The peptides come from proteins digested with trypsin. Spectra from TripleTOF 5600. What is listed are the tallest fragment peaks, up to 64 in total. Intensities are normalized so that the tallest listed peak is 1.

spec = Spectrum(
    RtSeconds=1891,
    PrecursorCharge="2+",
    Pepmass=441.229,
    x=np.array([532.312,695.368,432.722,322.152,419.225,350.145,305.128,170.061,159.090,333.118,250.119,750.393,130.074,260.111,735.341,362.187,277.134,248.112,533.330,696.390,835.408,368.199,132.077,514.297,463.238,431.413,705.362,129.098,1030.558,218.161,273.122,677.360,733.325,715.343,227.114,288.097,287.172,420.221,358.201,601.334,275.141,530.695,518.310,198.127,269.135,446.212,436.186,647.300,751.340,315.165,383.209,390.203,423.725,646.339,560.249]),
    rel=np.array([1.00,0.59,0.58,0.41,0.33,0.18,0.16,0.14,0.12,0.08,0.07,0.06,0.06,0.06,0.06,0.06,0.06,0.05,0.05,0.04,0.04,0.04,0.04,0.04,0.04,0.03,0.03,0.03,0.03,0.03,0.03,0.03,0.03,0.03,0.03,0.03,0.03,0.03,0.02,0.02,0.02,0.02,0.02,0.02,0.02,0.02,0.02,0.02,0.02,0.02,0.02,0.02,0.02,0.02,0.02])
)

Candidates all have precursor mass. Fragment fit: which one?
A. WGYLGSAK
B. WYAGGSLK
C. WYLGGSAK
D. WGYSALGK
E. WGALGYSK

C
Matches among the b and y ions: 2 for A, 4 for B, 6 for C, 2 for D and 2 for E.

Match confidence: 99%
Identified fragments: imm W (159.09); y3-H2O (287.17); internal LGGS (315.17); a2 (322.15); b2 (350.15); y5 (419.23); p-NH3²⁺ (432.72); b3 (463.24); y6-H2O (514.30); y6 (532.31); y7-H2O (677.36); y7 (695.37); b7 (735.34)